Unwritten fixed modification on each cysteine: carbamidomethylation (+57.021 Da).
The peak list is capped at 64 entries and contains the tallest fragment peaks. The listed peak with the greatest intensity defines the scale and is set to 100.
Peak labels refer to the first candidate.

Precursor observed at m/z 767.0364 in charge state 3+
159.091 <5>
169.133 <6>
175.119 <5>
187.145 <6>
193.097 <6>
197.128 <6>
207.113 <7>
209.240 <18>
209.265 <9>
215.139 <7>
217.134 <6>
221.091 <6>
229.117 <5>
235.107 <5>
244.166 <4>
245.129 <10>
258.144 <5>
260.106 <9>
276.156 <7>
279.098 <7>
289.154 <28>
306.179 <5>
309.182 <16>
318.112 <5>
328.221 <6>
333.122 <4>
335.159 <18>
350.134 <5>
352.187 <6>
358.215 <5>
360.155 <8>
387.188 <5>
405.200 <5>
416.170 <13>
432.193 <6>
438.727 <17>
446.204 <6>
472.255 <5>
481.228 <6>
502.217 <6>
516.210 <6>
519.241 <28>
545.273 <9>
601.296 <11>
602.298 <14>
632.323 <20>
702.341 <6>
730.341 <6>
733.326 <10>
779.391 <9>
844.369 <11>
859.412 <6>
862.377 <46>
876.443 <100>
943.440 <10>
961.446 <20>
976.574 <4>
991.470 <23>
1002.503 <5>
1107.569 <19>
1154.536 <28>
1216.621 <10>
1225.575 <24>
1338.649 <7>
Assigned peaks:
876.443 → y7
862.377 → b8
519.241 → y4
1154.536 → y9
1225.575 → y10
991.470 → y8
961.446 → b9
632.323 → y5
438.727 → y7^2
602.298 → b6
601.296 → internal-PFINE
844.369 → b8-18
245.129 → internal-PF
943.440 → b9-18
733.326 → b7
545.273 → b5
779.391 → y6
260.106 → b2
360.155 → internal-MEV
1338.649 → y11
279.098 → internal-YD
207.113 → internal-AY-28
276.156 → y2
502.217 → y4-17
730.341 → internal-PFINEE
432.193 → b4
217.134 → internal-PF-28
859.412 → y7-17
446.204 → internal-CTAL
318.112 → internal-GME
358.215 → internal-PFI
235.107 → internal-AY
472.255 → internal-PFIN
258.144 → y2-18
405.200 → y3
350.134 → internal-AYD
229.117 → internal-EV
387.188 → y3-18
333.122 → internal-CTA
Matches:
* VCTALGMEVLAYDPFINEEK (0.99)
Calculated mass: 2298.0912 Da; Explained intensity: 70%; Protein: D-3-phosphoglycerate dehydrogenase (TGGT1_239820, A0A125YMY8); Protein's organism: Toxoplasma gondii; Measured neutral mass: 2298.087 Da; Order not fixed by the main ion series: V1-C2, T3-A4, E19-K20

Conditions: The origin of the sample is Toxoplasma gondii GT1. Sample conditions: material: tachyzoites. Protease for the digest: trypsin. Data were collected on Q Exactive.